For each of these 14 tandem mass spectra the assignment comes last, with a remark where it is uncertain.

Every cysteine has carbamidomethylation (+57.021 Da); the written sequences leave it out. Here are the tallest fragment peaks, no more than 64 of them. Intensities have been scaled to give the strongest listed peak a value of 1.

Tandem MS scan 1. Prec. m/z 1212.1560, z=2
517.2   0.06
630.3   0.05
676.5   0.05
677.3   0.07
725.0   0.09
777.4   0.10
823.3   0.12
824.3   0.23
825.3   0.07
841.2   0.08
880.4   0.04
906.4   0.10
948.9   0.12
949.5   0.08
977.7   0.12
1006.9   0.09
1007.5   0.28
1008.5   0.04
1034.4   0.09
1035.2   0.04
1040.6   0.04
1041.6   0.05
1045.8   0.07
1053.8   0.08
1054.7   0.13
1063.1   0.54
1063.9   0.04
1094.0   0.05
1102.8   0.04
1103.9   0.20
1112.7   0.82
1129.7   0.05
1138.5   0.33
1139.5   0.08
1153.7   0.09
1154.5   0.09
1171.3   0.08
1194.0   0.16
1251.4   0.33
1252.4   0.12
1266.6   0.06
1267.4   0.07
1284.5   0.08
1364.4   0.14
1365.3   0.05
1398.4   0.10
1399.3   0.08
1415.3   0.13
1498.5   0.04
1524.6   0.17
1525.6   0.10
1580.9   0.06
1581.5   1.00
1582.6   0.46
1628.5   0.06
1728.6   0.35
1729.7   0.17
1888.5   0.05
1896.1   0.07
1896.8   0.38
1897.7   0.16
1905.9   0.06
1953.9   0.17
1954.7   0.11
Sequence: unknown

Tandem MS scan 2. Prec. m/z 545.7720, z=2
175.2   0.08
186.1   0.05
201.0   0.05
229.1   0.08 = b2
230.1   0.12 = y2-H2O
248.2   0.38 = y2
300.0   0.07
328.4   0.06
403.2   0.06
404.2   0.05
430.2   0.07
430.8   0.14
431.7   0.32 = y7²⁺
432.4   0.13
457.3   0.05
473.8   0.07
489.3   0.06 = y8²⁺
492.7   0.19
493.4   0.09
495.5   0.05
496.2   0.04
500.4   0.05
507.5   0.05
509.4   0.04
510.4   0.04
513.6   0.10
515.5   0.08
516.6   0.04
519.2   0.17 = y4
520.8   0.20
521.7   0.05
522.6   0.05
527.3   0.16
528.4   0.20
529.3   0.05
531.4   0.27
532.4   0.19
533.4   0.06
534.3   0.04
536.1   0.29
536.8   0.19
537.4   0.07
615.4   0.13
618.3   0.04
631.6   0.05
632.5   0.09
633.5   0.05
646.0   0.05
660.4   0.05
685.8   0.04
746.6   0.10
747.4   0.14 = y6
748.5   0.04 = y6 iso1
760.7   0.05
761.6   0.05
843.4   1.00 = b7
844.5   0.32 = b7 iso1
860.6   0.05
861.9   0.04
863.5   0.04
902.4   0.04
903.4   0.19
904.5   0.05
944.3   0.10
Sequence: LDDEVRDTK
Estimated probability: 98%
Other candidates: none close
Modified residues: none
Precursor mass error: -0.7 ppm

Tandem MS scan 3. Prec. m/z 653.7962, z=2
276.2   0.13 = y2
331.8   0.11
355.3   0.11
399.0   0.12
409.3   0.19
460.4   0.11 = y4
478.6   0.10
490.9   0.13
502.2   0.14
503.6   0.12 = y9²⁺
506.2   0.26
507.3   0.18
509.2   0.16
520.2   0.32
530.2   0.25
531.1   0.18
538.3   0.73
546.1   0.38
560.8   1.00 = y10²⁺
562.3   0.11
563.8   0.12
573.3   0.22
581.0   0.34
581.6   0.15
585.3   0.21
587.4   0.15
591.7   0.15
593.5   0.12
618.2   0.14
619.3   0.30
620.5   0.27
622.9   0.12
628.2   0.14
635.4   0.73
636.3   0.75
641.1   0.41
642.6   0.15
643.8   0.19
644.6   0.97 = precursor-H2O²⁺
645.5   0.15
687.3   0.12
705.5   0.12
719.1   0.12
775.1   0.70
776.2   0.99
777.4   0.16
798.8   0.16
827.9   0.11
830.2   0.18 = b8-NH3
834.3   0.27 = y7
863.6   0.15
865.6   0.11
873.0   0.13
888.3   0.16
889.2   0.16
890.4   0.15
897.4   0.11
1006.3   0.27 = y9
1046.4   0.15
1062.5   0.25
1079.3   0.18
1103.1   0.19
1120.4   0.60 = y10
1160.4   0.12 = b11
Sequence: SVNGDENMALEK
Estimated probability: 95%
Other candidates: none close
Modified residues: none
Precursor mass error: -7.1 ppm
Protein: E2 ubiquitin-conjugating enzyme (P0482D04.9, Q8S1Y5)

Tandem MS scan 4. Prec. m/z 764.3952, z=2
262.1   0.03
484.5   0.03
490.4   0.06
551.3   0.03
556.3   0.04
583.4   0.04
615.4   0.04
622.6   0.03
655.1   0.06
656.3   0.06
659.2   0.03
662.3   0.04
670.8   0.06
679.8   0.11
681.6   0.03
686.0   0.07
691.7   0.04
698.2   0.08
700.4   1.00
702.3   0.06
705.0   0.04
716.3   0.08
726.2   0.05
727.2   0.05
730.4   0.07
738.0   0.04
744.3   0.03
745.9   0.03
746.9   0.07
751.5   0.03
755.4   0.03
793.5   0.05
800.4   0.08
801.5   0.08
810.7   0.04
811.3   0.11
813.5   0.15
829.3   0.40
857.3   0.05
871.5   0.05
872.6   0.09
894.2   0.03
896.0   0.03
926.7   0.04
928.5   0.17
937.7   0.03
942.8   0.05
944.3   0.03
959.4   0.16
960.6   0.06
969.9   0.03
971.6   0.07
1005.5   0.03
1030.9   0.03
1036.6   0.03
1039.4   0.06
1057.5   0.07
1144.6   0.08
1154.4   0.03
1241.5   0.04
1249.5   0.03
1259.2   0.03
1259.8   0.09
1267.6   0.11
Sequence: no reliable match

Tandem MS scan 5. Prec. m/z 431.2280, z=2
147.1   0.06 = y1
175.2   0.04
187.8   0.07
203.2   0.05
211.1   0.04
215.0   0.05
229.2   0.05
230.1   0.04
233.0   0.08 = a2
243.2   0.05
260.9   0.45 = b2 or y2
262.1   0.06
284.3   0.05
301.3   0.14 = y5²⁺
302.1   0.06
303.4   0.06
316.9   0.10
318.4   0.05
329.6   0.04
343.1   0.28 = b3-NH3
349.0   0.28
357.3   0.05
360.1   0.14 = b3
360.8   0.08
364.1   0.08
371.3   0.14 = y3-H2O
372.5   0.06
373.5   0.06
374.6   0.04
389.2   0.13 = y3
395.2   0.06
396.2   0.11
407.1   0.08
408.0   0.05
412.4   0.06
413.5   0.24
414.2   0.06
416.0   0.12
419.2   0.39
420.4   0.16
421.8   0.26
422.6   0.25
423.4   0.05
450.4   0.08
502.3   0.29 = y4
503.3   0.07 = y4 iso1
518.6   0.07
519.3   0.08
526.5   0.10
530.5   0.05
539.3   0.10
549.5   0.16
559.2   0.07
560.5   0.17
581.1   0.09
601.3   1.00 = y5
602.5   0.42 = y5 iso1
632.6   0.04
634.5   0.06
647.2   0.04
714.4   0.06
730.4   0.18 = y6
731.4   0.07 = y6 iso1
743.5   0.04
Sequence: MEVLQNK
Estimated probability: 95%
Other candidates: none close
Modified residues: none
Precursor mass error: -1.3 ppm

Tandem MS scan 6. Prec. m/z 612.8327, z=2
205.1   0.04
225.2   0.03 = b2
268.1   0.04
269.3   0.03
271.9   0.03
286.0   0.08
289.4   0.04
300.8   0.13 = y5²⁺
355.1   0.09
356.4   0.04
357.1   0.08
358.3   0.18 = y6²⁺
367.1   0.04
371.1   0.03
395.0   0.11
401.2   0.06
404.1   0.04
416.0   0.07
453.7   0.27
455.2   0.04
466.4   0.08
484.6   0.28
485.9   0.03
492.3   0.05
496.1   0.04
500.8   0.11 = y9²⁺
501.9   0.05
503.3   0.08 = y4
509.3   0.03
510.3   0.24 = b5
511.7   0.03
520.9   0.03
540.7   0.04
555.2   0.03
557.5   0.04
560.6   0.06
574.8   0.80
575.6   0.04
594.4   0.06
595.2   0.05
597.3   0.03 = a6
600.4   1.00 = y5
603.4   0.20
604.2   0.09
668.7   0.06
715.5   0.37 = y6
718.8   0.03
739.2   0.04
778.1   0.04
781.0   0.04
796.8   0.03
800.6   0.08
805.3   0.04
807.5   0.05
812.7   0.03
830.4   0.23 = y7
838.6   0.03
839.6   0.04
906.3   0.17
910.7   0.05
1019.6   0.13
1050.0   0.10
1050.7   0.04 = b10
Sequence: [Gln->pyro-Glu]-QLGLDDPSKIR
Estimated probability: 50%
Other candidates: [Gln->pyro-Glu]-QLGLDDPSKLR (50%)
I/L variants: identical fragment masses.

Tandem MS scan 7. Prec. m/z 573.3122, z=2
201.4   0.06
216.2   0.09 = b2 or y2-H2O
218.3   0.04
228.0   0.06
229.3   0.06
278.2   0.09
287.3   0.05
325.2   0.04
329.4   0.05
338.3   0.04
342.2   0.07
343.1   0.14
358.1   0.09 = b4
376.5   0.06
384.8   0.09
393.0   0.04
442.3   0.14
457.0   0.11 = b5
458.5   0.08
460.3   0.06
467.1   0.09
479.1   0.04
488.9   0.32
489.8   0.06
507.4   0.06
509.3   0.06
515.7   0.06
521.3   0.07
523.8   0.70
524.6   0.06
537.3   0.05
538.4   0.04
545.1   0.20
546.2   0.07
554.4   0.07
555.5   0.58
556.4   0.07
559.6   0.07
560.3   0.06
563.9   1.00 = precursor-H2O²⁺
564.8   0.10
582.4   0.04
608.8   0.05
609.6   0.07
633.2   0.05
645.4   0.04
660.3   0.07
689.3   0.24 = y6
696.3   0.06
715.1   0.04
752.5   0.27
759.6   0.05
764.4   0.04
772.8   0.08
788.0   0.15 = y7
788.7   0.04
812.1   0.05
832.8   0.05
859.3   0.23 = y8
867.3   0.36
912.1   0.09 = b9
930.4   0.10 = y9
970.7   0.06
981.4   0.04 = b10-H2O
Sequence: NTAAVVNELSK
Estimated probability: 55%
Other candidates: none close

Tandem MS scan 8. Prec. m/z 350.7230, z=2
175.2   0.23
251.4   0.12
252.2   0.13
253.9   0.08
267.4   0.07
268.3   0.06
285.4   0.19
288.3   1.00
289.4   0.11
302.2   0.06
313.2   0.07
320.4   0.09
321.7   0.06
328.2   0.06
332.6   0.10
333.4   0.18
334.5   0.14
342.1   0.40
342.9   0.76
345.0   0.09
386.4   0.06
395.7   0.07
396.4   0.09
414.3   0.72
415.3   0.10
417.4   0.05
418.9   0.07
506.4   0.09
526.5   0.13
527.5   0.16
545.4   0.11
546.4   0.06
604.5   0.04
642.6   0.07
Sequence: unassigned

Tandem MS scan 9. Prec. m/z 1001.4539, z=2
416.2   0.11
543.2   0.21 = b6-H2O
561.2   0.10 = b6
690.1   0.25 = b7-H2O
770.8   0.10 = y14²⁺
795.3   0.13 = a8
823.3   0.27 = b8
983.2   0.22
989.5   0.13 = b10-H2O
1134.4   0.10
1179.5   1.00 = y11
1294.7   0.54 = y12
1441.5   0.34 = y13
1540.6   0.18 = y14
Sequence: EAGGFVFDPSGGEFDLMAR
Estimated probability: 60%
Other candidates: none close

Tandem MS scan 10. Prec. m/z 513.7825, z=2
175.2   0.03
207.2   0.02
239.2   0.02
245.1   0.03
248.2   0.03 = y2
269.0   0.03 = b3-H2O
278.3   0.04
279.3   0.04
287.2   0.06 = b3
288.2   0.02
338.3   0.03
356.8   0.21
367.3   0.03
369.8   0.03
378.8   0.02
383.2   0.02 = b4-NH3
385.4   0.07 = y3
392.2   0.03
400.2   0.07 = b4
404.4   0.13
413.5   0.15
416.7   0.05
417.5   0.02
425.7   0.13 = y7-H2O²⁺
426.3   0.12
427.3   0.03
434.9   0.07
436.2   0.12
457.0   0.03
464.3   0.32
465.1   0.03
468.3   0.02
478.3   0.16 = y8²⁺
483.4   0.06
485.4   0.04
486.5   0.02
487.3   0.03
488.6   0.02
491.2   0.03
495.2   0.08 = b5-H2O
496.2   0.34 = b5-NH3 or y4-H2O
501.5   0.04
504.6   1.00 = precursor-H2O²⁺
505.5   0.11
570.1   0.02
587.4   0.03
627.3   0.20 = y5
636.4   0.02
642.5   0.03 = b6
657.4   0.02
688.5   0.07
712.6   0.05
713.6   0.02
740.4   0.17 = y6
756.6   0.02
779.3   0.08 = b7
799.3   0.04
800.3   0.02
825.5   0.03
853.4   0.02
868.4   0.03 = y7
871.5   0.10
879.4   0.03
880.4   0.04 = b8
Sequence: ASQLLEHTK
Estimated probability: 98%
Other candidates: none close
Modified residues: none
Precursor mass error: -0.1 ppm
Protein: Acetyl-CoA carboxylase 1 (ACC1, Q8S6N5)

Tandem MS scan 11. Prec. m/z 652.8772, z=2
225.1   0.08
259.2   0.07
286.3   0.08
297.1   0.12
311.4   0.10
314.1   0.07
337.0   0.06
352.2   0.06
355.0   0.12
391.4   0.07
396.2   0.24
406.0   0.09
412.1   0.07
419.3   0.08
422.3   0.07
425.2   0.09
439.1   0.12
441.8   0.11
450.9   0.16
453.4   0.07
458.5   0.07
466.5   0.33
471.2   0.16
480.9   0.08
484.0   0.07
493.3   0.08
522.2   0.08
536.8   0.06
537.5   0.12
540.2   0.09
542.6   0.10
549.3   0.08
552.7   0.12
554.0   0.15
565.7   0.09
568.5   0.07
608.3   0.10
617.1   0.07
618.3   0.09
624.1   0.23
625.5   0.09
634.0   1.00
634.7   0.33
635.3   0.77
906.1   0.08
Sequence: no confident match

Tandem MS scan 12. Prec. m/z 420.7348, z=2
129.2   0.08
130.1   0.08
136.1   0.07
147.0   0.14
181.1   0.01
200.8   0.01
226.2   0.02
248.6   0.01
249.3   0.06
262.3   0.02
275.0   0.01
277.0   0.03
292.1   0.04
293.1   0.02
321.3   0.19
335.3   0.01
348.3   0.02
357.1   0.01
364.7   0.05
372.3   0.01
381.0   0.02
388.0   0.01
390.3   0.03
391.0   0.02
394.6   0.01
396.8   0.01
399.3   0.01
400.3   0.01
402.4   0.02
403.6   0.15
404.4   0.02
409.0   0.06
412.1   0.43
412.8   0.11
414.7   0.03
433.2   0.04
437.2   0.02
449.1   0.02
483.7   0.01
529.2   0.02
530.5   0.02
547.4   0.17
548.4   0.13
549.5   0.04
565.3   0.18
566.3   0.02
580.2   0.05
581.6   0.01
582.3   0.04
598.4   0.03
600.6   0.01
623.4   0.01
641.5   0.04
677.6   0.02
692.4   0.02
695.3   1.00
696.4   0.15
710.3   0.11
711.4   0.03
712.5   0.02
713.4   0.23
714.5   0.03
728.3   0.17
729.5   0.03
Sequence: not identified

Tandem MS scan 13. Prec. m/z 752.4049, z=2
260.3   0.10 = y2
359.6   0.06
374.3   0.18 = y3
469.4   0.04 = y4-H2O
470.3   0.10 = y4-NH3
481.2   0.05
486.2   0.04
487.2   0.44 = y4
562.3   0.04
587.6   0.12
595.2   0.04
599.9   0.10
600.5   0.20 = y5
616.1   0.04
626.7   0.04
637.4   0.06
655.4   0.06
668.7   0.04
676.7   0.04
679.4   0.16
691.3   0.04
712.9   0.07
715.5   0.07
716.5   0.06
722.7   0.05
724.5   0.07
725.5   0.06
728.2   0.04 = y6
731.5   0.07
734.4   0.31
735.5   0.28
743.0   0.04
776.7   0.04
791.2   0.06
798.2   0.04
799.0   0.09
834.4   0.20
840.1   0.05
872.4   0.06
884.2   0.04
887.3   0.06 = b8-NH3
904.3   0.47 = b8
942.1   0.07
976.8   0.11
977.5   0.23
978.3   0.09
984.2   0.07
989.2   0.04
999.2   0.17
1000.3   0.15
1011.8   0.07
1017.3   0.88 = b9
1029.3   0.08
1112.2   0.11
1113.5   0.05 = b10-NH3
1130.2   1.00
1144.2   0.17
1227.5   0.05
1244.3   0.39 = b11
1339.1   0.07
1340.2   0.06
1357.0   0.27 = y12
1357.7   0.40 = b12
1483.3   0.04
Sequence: M[Oxidation]EDVTALQILNLK
Estimated probability: 90%
Other candidates: none close
Modified residues: oxidation on M1
Precursor mass error: -4.1 ppm

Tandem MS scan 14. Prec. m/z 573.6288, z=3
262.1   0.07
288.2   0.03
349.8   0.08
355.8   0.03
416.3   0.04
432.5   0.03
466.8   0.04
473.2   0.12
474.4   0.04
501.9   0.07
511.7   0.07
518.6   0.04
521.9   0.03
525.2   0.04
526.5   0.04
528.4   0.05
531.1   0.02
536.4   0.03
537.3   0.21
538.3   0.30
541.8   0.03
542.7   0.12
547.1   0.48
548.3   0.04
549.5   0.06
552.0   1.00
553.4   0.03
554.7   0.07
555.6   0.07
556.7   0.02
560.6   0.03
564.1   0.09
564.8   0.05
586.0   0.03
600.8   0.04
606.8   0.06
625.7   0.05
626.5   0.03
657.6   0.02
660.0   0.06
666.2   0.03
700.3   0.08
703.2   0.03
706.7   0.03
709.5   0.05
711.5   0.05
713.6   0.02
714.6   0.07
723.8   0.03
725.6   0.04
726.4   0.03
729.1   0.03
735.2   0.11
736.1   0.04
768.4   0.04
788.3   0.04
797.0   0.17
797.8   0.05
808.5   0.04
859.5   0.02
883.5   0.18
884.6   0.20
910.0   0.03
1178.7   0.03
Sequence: no reliable match

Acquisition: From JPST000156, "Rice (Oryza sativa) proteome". The specimen is from Oryza sativa. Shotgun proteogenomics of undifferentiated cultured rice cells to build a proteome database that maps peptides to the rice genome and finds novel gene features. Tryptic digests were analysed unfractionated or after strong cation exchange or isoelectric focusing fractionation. Proteins were subjected to digestion with trypsin. The instrument was LTQ Orbitrap. Low-resolution MS/MS; allow 0.5 m/z on fragment masses.